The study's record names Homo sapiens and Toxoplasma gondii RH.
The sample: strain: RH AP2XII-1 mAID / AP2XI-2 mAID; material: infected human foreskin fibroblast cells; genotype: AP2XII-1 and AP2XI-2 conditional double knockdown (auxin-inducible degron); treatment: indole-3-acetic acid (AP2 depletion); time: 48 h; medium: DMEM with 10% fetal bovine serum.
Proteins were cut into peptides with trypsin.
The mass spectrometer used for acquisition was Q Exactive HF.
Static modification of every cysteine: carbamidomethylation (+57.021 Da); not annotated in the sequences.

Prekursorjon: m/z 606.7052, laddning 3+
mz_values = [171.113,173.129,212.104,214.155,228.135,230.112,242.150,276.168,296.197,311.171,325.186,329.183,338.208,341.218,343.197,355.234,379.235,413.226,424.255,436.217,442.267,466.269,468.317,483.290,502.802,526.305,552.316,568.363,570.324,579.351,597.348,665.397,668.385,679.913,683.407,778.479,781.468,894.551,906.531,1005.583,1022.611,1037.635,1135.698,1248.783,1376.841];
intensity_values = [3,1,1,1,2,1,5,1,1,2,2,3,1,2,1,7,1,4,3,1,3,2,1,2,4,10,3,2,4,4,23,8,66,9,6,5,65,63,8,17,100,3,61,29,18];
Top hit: LGATVQLIQLLAALHTR
Estimated confidence: high
Formula: C82H144N24O22
Calculated monoisotopic mass: 1817.0887 Da
Bonds covered: 14 of 16
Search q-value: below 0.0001
Measured neutral mass: 1817.094 Da
Residues the ladder does not order: L1-G2, T16-R17
Labelled peaks: 171.113 (b2) | 212.104 (int GAT-H2O) | 214.155 (a3) | 228.135 (int VQ) | 230.112 (int GAT) | 242.150 (b3) | 276.168 (y2) | 311.171 (int TVQ-H2O) | 325.186 (b4-H2O) | 329.183 (int TVQ) | 341.218 (int VQL) | 343.197 (b4) | 355.234 (int QLI) | 413.226 (y3) | 424.255 (b5-H2O) | 442.267 (b5) | 468.317 (int LIQL) | 483.290 (int QLIQ) | 502.802 (y9-H2O^2) | 526.305 (y4) | 552.316 (b6-H2O) | 570.324 (b6) | 597.348 (y5) | 665.397 (b7-H2O) | 668.385 (y6) | 679.913 (y12-H2O^2) | 683.407 (b7) | 778.479 (b8-H2O) | 781.468 (y7) | 894.551 (y8) | 1005.583 (y9-NH3) | 1022.611 (y9) | 1037.635 (b10) | 1135.698 (y10) | 1248.783 (y11) | 1376.841 (y12)